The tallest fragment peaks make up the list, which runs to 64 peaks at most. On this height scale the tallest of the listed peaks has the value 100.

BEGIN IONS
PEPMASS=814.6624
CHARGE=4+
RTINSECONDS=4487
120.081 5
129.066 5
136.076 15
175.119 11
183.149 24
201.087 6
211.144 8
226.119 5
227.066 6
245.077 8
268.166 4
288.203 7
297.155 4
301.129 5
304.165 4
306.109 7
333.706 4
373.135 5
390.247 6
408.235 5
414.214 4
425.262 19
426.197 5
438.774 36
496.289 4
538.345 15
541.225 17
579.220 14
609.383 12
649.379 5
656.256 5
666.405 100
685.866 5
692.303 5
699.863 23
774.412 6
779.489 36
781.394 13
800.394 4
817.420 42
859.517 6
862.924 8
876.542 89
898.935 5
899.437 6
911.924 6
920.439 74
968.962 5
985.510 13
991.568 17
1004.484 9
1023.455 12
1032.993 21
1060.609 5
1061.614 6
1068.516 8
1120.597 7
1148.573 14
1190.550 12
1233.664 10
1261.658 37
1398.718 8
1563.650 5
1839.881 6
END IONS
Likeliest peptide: [+43.0058]-FILREDPAYLHYYDPAGAEDPLGAIHLR [99%]
PTMs: carbamylation on the N-terminus
Intensity explained: 92%
Bonds covered: 22 of 27
Organism: Homo sapiens
Precursor neutral mass: 3254.620 Da
Residues whose order the peaks leave open: F1-I2, L3-D6, P7-A8
Ions assigned:
Imm-F	120.081
int(AG)	129.066
Imm-Y	136.076
y1+	175.119
int(PL-CO)	183.149
int(AE)	201.087
int(PL)	211.144
int(PAG)	226.119
int(ED-H2O)	227.066
int(ED)	245.077
int(PLG)	268.166
y2+	288.203
int(PAGA)	297.155
int(HY)	301.129
b2+	304.165
y6++	333.706
int(GAED)	373.135
y7++	390.247
y3-NH3+	408.235
int(YLH)	414.214
y3+	425.262
int(PAGAE)	426.197
y8++	438.774
y9++	496.289
y4+	538.345
int(PAGAED)	541.225
int(HYYD)	579.220
y5+	609.383
y6-NH3+	649.379
y6+	666.405
b11++	699.863
y7+	779.489
b12++	781.394
b6-NH3+	800.394
b6+	817.420
y8-NH3+	859.517
b13++	862.924
y8+	876.542
b14-NH3++	911.924
b14++	920.439
b15++	968.962
b8+	985.510
y9+	991.568
b16++	1004.484
b17++	1032.993
b18++	1068.516
b9+	1148.573
b20++	1190.550
a10+	1233.664
b10+	1261.658
b11+	1398.718
b14+	1839.881

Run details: The sample was sourced from Homo sapiens. The proteins underwent trypsin digestion. Fragmentation method: HCD.